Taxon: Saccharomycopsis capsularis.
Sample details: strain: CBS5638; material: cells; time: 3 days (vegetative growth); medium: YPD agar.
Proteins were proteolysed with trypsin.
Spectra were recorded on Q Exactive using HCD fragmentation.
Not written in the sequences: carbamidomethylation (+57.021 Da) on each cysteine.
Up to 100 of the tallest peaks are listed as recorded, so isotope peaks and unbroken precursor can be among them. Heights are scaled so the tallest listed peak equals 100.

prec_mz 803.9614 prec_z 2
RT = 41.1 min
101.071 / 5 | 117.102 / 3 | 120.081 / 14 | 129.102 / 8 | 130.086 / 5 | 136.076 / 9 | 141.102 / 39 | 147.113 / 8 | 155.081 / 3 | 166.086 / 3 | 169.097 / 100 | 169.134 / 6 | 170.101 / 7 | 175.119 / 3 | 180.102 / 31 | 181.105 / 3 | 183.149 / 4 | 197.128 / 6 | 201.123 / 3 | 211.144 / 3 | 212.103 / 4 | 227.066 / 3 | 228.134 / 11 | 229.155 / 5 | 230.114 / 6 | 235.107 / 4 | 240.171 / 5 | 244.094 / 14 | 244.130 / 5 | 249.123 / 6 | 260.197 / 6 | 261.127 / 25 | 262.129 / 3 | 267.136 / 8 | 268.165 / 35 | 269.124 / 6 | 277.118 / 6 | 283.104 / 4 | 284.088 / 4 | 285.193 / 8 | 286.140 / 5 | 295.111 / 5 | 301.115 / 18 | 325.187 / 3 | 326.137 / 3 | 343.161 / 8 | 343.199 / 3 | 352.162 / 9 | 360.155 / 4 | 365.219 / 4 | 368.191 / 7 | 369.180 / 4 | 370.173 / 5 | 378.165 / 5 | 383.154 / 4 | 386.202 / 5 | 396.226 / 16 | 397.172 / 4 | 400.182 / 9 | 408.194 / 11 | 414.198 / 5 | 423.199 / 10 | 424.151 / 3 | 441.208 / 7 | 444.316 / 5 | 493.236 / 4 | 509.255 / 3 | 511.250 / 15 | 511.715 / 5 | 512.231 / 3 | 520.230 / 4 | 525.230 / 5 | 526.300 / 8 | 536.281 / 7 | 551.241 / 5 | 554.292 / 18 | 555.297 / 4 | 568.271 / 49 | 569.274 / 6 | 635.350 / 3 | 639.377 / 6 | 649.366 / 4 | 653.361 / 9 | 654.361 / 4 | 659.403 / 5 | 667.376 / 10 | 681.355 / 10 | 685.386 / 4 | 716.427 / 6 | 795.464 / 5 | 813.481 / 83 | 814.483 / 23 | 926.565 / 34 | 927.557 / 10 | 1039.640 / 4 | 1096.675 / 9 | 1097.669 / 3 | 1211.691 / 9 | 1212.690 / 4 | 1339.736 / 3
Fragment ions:
m/z 101.071: Q immonium
m/z 129.102: y1-H2O
m/z 130.086: y1-NH3
m/z 141.102: a2
m/z 147.113: y1
m/z 155.081: internal PG
m/z 169.097: b2
m/z 170.101: b2 isotope
m/z 183.149: internal LP-CO
m/z 211.144: internal LP
m/z 212.103: internal PGG
m/z 228.134: internal VQ
m/z 230.114: internal GTA
m/z 240.171: a3
m/z 244.094: internal QD
m/z 260.197: y2
m/z 268.165: b3
m/z 269.124: internal PGGG
m/z 286.140: internal DGI
m/z 301.115: internal QDG
m/z 325.187: internal LPGG
m/z 343.161: internal VQD
m/z 343.199: internal GTAL
m/z 370.173: internal PGGGT
m/z 396.226: b4
m/z 400.182: internal VQDG
m/z 414.198: internal AVQD
m/z 441.208: internal PGGGTA
m/z 444.316: y4
m/z 493.236: b5-H2O
m/z 511.250: b5
m/z 551.241: b6-NH3
m/z 568.271: b6
m/z 569.274: b6 isotope
m/z 653.361: a7
m/z 654.361: a7 isotope
m/z 659.403: y7
m/z 681.355: b7
m/z 716.427: y8
m/z 795.464: y9-H2O
m/z 813.481: y9
m/z 814.483: y9 isotope
m/z 926.565: y10
m/z 1039.640: y11
m/z 1096.675: y12
m/z 1097.669: y12 isotope
m/z 1211.691: y13
m/z 1212.690: y13 isotope
Candidates, best first:
- (+26.02)-AAVQDGILPGGGTALLK: fairly confident, 90%
Calculated monoisotopic mass: 1605.9090 Da | Precursor error: -0.5 ppm | Intensity explained: 66% | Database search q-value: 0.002 | Protein match: Chaperone ATPase (DASC09_038760, A0AAV5QPB2) | Location: 427-443